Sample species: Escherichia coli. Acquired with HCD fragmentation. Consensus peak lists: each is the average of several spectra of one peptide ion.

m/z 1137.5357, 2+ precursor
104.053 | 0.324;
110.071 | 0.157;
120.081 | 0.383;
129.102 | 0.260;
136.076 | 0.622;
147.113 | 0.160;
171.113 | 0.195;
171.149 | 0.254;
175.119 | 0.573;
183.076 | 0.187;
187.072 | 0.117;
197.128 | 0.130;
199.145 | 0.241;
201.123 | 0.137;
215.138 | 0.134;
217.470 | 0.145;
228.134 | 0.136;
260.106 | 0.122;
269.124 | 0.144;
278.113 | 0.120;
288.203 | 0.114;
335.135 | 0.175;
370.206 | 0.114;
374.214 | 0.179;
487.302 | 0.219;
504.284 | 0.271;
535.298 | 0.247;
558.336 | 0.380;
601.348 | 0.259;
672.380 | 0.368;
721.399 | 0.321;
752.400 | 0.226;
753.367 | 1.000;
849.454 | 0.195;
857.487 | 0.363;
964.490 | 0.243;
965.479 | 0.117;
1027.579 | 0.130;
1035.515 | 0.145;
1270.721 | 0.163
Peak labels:
mz,ion
175.12,y1 +R
288.20,y2 +L
487.30,y4 +QA
558.34,y5 +A
721.40,y6 +Y
849.45,y7 +Q
964.49,y8 +D
1035.52,y9 +A
278.11,b2 +YN
335.14,b3 +G
260.11,b2-H2O
104.05,Imm-M
136.08,Imm-Y
965.48,y8 isotope
Proposed sequence: YNGILNQM[Oxidation]GMTADQYAQALR
How sure: more likely than not, 70%
Other candidates: YNGILNQMGM[Oxidation]TADQYAQALR [less likely, 30%]